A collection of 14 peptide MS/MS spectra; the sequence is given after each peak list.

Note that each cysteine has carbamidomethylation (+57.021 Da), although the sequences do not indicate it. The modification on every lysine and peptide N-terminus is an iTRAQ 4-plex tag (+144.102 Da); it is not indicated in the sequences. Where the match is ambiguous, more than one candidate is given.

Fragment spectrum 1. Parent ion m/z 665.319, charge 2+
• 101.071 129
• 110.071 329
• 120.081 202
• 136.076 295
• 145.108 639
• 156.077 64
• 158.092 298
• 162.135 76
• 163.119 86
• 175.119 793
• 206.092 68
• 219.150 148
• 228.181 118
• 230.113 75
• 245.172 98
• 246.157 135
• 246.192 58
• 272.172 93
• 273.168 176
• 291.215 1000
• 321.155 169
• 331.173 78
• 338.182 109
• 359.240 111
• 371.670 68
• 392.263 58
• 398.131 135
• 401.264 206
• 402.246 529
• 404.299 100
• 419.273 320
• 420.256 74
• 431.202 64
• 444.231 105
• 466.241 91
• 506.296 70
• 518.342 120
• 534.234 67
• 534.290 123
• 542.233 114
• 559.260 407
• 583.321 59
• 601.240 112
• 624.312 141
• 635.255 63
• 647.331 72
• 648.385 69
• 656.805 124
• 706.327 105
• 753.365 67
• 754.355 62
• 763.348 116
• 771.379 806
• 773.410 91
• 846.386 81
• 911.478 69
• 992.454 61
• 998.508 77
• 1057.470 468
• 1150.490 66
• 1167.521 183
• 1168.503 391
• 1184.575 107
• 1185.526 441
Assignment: QGNDFGTQYR, probability 99%
Mods: only the fixed ones; Stretches of unproven order: G2-N3
Matched peaks: 175.119 -> y1, 338.182 -> y2, 466.241 -> y3, 624.312 -> y5, 771.379 -> y6, 1057.470 -> y9, 273.168 -> b1, 444.231 -> b3, 559.260 -> b4, 706.327 -> b5, 763.348 -> b6, 992.454 -> b8, 158.092 -> y1-NH3, 321.155 -> y2-NH3, 753.365 -> y6-H2O, 754.355 -> y6-NH3, 542.233 -> b4-NH3, 846.386 -> b7-H2O, 245.172 -> a1, 656.805 -> prec-NH3²⁺, 230.113 -> internal TQ, 101.071 -> imm. Q, 120.081 -> imm. F, 136.076 -> imm. Y, 145.108 -> cleaved tag

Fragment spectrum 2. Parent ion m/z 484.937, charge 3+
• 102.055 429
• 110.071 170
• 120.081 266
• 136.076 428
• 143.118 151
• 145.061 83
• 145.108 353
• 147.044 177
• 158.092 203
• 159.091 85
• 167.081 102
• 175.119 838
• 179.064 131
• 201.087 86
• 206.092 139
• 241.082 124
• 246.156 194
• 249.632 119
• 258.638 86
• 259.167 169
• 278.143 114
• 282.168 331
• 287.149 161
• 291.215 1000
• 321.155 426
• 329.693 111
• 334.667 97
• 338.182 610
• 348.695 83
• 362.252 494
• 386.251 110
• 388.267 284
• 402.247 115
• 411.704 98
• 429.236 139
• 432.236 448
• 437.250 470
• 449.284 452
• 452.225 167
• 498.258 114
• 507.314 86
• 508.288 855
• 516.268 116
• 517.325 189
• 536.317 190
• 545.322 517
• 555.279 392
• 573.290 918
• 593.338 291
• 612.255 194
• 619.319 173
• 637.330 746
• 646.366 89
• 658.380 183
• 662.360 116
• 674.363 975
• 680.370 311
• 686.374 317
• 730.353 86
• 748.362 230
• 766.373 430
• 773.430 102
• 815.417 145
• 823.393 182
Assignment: TWIEVSGSSAK, probability 99%
Mods: only the fixed ones; Stretches of unproven order: none
Matched peaks: 291.215 -> y1, 362.252 -> y2, 449.284 -> y3, 536.317 -> y4, 593.338 -> y5, 680.370 -> y6, 246.156 -> b1, 432.236 -> b2, 545.322 -> b3, 674.363 -> b4, 773.430 -> b5, 662.360 -> y6-H2O, 517.325 -> a3, 646.366 -> a4, 429.236 -> internal IEVS, 102.055 -> imm. E, 159.091 -> imm. W, 145.108 -> cleaved tag

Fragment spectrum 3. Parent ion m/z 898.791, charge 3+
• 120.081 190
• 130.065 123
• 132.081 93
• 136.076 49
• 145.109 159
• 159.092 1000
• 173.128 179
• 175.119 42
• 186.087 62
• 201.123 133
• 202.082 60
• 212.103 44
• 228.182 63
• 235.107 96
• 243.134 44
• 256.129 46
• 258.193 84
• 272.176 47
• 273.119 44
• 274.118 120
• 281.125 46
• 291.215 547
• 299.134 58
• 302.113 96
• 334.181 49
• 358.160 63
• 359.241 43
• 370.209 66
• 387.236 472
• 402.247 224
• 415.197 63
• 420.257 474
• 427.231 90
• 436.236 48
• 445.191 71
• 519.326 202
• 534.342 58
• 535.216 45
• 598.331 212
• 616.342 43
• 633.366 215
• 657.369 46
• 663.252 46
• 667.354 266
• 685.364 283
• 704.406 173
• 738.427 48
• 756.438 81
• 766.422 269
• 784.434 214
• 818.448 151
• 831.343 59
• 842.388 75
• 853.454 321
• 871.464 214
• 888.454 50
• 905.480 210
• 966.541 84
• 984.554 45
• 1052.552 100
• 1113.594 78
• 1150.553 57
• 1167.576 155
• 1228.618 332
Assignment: IEPNSVSLEDWLDFSNANVEK, probability 99%
Mods: only the fixed ones; Stretches of unproven order: P3-N4, W11-L12
Matched peaks: 291.215 -> y1, 420.257 -> y2, 519.326 -> y3, 633.366 -> y4, 704.406 -> y5, 818.448 -> y6, 905.480 -> y7, 1052.552 -> y8, 1167.576 -> y9, 258.193 -> b1, 387.236 -> b2, 598.331 -> b4, 685.364 -> b5, 784.434 -> b6, 871.464 -> b7, 984.554 -> b8, 1113.594 -> b9, 1228.618 -> b10, 402.247 -> y2-H2O, 616.342 -> y4-NH3, 888.454 -> y7-NH3, 1150.553 -> y9-NH3, 667.354 -> b5-H2O, 766.422 -> b6-H2O, 853.454 -> b7-H2O, 966.541 -> b8-H2O, 359.241 -> a2, 657.369 -> a5, 756.438 -> a6, 173.128 -> internal SL-CO, 186.087 -> internal NA, 201.123 -> internal SL, 202.082 -> internal NS, 212.103 -> internal PN, 235.107 -> internal FS, 243.134 -> internal LE, 273.119 -> internal SNA, 274.118 -> internal DW-CO, 281.125 -> internal PNS-H2O, 299.134 -> internal PNS, 302.113 -> internal DW, 358.160 -> internal LED, 415.197 -> internal DWL, 445.191 -> internal SLED, 120.081 -> imm. F, 159.092 -> imm. W, 145.109 -> cleaved tag

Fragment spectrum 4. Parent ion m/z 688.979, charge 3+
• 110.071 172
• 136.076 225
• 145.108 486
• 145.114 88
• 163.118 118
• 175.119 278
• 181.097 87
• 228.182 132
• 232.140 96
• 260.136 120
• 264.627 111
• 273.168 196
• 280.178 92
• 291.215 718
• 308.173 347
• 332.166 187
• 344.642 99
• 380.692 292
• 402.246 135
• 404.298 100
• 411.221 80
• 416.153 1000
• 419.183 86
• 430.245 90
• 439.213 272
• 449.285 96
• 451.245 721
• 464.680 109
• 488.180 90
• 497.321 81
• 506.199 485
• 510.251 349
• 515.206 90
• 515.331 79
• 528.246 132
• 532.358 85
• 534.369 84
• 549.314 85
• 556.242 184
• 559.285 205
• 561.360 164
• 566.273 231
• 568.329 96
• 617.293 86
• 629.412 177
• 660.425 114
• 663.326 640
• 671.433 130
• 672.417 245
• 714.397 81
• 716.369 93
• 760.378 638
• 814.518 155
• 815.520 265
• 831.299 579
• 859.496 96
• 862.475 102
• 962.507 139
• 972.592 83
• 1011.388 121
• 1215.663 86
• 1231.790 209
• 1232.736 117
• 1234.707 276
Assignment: NCHCDPTYLPPDCK, probability 99%
Mods: only the fixed ones; Stretches of unproven order: N1-C2, C4-D5, Y8-L9
Matched peaks: 291.215 -> y1, 451.245 -> y2, 566.273 -> y3, 663.326 -> y4, 332.166 -> y4²⁺, 760.378 -> y5, 380.692 -> y5²⁺, 419.183 -> b2, 556.242 -> b3, 831.299 -> b5, 416.153 -> b5²⁺, 464.680 -> b6²⁺, 515.206 -> b7²⁺, 510.251 -> y7-NH3²⁺, 1011.388 -> b7-H2O, 506.199 -> b7-H2O²⁺, 528.246 -> a3, 110.071 -> imm. H, 136.076 -> imm. Y, 145.108 -> cleaved tag

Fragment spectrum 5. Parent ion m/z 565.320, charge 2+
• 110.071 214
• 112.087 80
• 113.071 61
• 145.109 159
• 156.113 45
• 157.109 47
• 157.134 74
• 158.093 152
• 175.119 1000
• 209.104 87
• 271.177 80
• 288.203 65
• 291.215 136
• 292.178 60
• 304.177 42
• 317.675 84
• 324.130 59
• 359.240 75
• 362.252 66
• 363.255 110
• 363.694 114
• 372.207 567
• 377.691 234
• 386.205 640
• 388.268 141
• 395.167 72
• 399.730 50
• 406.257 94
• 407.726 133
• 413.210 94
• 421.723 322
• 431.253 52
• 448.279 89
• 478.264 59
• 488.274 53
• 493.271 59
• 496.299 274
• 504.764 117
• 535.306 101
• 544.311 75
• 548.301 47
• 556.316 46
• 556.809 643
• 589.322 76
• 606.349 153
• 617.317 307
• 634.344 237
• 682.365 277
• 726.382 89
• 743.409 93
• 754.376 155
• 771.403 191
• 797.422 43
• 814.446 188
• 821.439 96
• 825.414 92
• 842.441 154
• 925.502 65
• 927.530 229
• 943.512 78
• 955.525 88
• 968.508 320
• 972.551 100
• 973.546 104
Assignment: FRGEHALR, probability 99%
Mods: only the fixed ones; Stretches of unproven order: G3-E4
Matched peaks: 175.119 -> y1, 288.203 -> y2, 359.240 -> y3, 496.299 -> y4, 682.365 -> y6, 292.178 -> b1, 448.279 -> b2, 634.344 -> b4, 317.675 -> b4²⁺, 771.403 -> b5, 386.205 -> b5²⁺, 842.441 -> b6, 421.723 -> b6²⁺, 955.525 -> b7, 478.264 -> b7²⁺, 157.109 -> y1-H2O, 158.093 -> y1-NH3, 271.177 -> y2-NH3, 821.439 -> y7-NH3, 431.253 -> b2-NH3, 488.274 -> b3-NH3, 617.317 -> b4-NH3, 754.376 -> b5-NH3, 377.691 -> b5-NH3²⁺, 825.414 -> b6-NH3, 413.210 -> b6-NH3²⁺, 606.349 -> a4, 743.409 -> a5, 814.446 -> a6, 927.530 -> a7, 556.316 -> prec-H2O²⁺, 556.809 -> prec-NH3²⁺, 209.104 -> internal HA, 324.130 -> internal GEH, 395.167 -> internal GEHA, 110.071 -> imm. H, 112.087 -> imm. R-NH3, 145.109 -> cleaved tag

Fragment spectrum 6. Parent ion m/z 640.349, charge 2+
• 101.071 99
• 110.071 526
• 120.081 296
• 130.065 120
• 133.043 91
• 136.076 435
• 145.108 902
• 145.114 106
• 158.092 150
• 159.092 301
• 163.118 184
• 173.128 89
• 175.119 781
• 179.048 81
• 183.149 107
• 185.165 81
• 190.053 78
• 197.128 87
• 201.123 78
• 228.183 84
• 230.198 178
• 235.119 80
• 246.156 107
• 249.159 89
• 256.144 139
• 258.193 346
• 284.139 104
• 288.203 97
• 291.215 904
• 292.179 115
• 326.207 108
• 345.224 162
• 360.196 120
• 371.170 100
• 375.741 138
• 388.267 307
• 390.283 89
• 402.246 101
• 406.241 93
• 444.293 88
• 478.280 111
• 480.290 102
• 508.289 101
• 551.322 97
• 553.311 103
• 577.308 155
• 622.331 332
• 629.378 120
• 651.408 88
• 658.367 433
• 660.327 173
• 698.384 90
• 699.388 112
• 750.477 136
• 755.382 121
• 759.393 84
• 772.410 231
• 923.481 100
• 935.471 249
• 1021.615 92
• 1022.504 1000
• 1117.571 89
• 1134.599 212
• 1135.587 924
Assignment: ISYNPWSLR, probability 99%
Mods: only the fixed ones; Stretches of unproven order: P5-S7
Matched peaks: 175.119 -> y1, 288.203 -> y2, 658.367 -> y5, 772.410 -> y6, 935.471 -> y7, 1022.504 -> y8, 258.193 -> b1, 345.224 -> b2, 508.289 -> b3, 622.331 -> b4, 158.092 -> y1-NH3, 755.382 -> y6-NH3, 230.198 -> a1, 480.290 -> a3, 371.170 -> internal PWS, 136.076 -> imm. Y, 159.092 -> imm. W, 145.108 -> cleaved tag

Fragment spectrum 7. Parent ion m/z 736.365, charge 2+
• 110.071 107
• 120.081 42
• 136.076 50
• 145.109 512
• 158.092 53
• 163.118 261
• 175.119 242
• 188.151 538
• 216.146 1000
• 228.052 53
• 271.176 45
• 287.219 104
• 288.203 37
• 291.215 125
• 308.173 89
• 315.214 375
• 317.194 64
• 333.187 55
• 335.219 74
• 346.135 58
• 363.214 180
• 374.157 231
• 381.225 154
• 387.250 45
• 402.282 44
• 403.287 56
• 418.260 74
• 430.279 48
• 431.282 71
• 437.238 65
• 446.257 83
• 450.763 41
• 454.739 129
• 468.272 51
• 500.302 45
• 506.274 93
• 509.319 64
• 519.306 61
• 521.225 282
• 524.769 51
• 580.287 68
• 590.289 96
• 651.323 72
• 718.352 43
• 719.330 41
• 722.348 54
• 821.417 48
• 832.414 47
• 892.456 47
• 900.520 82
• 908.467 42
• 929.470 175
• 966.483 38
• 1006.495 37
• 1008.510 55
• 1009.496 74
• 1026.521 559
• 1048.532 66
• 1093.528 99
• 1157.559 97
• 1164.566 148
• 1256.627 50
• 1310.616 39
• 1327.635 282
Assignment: YASNAVSESMIR, probability 90%
Mods: only the fixed ones; Stretches of unproven order: S7-E8, S9-M10
Matched peaks: 175.119 -> y1, 288.203 -> y2, 506.274 -> y4, 722.348 -> y6, 821.417 -> y7, 892.456 -> y8, 1006.495 -> y9, 1093.528 -> y10, 1164.566 -> y11, 308.173 -> b1, 580.287 -> b4, 651.323 -> b5, 158.092 -> y1-NH3, 271.176 -> y2-NH3, 136.076 -> imm. Y, 145.109 -> cleaved tag

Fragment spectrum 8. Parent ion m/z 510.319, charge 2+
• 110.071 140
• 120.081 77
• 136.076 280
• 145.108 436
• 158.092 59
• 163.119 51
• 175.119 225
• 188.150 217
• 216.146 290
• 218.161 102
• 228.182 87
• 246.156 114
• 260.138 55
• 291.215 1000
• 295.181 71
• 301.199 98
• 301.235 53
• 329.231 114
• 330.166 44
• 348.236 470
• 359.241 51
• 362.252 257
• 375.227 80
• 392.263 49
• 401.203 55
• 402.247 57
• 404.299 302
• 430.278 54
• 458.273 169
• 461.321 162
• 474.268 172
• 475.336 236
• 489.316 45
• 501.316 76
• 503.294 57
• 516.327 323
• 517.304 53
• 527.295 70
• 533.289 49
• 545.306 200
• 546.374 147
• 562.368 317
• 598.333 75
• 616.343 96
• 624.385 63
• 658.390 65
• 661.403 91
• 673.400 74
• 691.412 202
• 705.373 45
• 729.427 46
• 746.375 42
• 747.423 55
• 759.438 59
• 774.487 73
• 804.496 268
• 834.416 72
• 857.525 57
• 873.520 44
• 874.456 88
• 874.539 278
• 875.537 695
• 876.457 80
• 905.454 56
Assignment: ALESALK, probability 99%
Mods: only the fixed ones; Stretches of unproven order: none
Matched peaks: 291.215 -> y1, 404.299 -> y2, 475.336 -> y3, 562.368 -> y4, 691.412 -> y5, 804.496 -> y6, 216.146 -> b1, 329.231 -> b2, 458.273 -> b3, 545.306 -> b4, 616.343 -> b5, 729.427 -> b6, 673.400 -> y5-H2O, 527.295 -> b4-H2O, 598.333 -> b5-H2O, 188.150 -> a1, 301.235 -> a2, 430.278 -> a3, 501.316 -> prec-H2O²⁺, 330.166 -> internal LES, 401.203 -> internal LESA, 145.108 -> cleaved tag

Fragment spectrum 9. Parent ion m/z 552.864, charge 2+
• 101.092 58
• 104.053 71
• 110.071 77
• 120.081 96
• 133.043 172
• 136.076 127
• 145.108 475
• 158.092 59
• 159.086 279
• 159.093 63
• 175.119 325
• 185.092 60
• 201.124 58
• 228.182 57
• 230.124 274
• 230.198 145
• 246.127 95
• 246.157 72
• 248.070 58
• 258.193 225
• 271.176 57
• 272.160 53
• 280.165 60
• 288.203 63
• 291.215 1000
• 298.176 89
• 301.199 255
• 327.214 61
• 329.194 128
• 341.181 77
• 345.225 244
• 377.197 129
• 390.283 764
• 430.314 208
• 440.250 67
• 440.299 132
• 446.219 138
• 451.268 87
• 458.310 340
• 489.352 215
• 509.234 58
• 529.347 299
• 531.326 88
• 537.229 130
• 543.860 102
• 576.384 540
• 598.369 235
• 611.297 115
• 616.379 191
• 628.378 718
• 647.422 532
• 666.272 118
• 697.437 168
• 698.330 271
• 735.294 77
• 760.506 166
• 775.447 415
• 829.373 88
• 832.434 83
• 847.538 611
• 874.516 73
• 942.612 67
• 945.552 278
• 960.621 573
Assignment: LSLASVVK, probability 99%
Mods: only the fixed ones; Stretches of unproven order: none
Matched peaks: 291.215 -> y1, 390.283 -> y2, 489.352 -> y3, 576.384 -> y4, 647.422 -> y5, 760.506 -> y6, 847.538 -> y7, 258.193 -> b1, 345.225 -> b2, 458.310 -> b3, 529.347 -> b4, 616.379 -> b5, 327.214 -> b2-H2O, 440.299 -> b3-H2O, 598.369 -> b5-H2O, 697.437 -> b6-H2O, 230.198 -> a1, 430.314 -> a3, 543.860 -> prec-H2O²⁺, 201.124 -> internal SL, 272.160 -> internal SLA, 145.108 -> cleaved tag

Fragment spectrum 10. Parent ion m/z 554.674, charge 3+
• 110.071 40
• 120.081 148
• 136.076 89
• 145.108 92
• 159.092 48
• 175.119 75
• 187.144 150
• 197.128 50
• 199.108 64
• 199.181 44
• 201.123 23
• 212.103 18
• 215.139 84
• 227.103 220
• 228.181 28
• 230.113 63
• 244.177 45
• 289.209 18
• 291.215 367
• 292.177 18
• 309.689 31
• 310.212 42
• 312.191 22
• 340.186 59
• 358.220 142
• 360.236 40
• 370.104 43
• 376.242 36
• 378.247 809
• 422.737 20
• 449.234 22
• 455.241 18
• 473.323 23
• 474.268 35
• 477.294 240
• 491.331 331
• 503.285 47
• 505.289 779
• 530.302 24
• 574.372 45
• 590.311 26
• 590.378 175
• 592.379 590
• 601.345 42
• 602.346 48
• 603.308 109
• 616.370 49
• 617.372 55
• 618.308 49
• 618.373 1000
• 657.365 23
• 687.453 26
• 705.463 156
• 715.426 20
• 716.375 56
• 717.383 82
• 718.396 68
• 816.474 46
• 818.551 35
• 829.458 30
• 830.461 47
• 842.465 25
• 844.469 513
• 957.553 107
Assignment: VNFLPEIITLSK, probability 99%
Mods: only the fixed ones; Stretches of unproven order: none
Matched peaks: 291.215 -> y1, 378.247 -> y2, 491.331 -> y3, 592.379 -> y4, 705.463 -> y5, 818.551 -> y6, 244.177 -> b1, 358.220 -> b2, 505.289 -> b3, 618.373 -> b4, 715.426 -> b5, 844.469 -> b6, 957.553 -> b7, 360.236 -> y2-H2O, 473.323 -> y3-H2O, 574.372 -> y4-H2O, 687.453 -> y5-H2O, 601.345 -> b4-NH3, 477.294 -> a3, 590.378 -> a4, 816.474 -> a6, 187.144 -> internal IT-CO, 197.128 -> internal IT-H2O, 199.108 -> internal PE-CO, 201.123 -> internal LS, 215.139 -> internal IT, 227.103 -> internal PE, 340.186 -> internal LPE, 120.081 -> imm. F, 145.108 -> cleaved tag

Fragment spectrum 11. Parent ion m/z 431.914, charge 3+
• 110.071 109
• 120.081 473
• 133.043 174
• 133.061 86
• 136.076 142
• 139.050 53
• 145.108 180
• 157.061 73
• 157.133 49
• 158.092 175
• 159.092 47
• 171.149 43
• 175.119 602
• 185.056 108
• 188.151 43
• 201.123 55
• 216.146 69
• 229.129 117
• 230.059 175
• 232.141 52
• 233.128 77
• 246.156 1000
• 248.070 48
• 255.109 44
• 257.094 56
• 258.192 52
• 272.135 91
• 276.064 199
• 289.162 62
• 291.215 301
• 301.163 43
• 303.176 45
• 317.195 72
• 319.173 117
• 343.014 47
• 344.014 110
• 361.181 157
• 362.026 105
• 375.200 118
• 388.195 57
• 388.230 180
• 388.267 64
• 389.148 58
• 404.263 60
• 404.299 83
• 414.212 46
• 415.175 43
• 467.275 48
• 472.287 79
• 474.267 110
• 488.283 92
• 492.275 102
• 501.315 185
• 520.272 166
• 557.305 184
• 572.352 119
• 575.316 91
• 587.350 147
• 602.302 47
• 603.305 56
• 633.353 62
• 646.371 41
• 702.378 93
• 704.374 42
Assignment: TELSFALVNR, probability 99%
Mods: only the fixed ones; Stretches of unproven order: none
Matched peaks: 175.119 -> y1, 289.162 -> y2, 388.230 -> y3, 501.315 -> y4, 572.352 -> y5, 246.156 -> b1, 375.200 -> b2, 488.283 -> b3, 575.316 -> b4, 158.092 -> y1-NH3, 272.135 -> y2-NH3, 557.305 -> b4-H2O, 704.374 -> b5-H2O, 201.123 -> internal LS, 120.081 -> imm. F, 145.108 -> cleaved tag

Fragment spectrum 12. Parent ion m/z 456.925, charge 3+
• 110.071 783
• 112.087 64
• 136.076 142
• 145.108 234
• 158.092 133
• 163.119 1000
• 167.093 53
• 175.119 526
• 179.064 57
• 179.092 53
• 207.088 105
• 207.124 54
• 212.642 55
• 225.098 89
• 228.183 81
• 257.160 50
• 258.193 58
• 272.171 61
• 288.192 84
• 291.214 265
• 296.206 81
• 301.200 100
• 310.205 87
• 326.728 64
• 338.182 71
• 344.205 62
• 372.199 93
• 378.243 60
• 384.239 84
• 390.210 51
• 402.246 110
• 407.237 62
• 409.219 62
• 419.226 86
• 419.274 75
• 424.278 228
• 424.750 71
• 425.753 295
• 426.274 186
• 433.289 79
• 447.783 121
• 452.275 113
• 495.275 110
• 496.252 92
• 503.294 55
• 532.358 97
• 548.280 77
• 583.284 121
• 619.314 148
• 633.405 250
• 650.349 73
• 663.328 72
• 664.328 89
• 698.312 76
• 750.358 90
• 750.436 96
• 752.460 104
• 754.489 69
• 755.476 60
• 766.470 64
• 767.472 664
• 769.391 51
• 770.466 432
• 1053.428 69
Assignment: KTTMASSAQR, probability 90%
Mods: only the fixed ones; Stretches of unproven order: K1-T3, S6-Q9
Matched peaks: 175.119 -> y1, 548.280 -> y5, 619.314 -> y6, 750.358 -> y7, 310.205 -> b3²⁺, 750.436 -> b4, 158.092 -> y1-NH3, 301.200 -> b3-H2O²⁺, 112.087 -> imm. R-NH3, 145.108 -> cleaved tag

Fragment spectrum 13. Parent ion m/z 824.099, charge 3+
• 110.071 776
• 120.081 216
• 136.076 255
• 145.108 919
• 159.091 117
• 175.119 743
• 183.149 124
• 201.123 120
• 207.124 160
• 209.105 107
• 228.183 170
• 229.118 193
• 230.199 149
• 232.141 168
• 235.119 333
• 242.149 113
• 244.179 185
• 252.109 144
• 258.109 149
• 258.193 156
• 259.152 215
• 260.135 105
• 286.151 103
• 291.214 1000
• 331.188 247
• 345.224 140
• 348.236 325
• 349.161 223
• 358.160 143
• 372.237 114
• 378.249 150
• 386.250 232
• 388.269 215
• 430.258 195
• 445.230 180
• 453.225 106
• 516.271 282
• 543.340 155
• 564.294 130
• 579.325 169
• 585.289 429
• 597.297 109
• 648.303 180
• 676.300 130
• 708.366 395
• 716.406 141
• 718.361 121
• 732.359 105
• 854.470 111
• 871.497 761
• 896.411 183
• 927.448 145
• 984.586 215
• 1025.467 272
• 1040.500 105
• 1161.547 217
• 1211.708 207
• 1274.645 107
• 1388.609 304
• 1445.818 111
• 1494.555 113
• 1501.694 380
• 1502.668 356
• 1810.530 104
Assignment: SSTFNSQEPHNILPLASSQIR, probability 90%
Mods: only the fixed ones; Stretches of unproven order: S2-Q7, P9-H10, N11-I12, P14-L15, A16-I20
Matched peaks: 175.119 -> y1, 331.188 -> y6²⁺, 871.497 -> y8, 984.586 -> y9, 1211.708 -> y11, 1445.818 -> y13, 232.141 -> b1, 896.411 -> b7, 1025.467 -> b8, 854.470 -> y8-NH3, 349.161 -> internal PHN, 110.071 -> imm. H, 120.081 -> imm. F, 145.108 -> cleaved tag

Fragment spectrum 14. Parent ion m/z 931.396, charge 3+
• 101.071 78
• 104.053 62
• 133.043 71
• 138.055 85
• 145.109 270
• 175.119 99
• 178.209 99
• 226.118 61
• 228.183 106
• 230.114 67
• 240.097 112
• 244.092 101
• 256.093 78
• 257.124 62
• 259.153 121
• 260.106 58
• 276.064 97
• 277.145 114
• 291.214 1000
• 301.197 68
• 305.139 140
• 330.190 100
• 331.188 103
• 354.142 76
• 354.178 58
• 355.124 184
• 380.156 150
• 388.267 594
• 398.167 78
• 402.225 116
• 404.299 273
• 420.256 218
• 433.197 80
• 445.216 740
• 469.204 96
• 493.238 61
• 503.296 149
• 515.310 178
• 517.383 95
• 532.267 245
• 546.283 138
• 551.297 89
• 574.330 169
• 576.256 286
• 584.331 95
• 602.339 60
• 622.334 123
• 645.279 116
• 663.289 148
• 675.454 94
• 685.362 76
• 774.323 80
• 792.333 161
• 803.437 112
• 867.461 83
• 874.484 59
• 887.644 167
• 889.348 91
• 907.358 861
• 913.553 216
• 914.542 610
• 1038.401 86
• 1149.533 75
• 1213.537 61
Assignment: NADMSEDM[Oxidation]QQDAVDCATQAMEK, probability 90%; alternatively NADMSEDMQQDAVDCATQAM[Oxidation]EK, probability 5%
Mods: oxidation on M8; Stretches of unproven order: M8-Q18
Matched peaks (first sequence): 291.214 -> y1, 420.256 -> y2, 551.297 -> y3, 622.334 -> y4, 259.153 -> b1, 330.190 -> b2, 445.216 -> b3, 576.256 -> b4, 663.289 -> b5, 792.333 -> b6, 907.358 -> b7, 645.279 -> b5-H2O, 774.323 -> b6-H2O, 889.348 -> b7-H2O, 101.071 -> imm. Q, 104.053 -> imm. M, 133.043 -> imm. C(cam), 145.109 -> cleaved tag

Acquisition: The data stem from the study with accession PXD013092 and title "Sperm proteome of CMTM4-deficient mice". Source species: Mus musculus. Experimental condition: material: sperm; itraq mix: Cmtm4 knockout and wild type. The protease here was trypsin. Analysis was carried out on Q Exactive.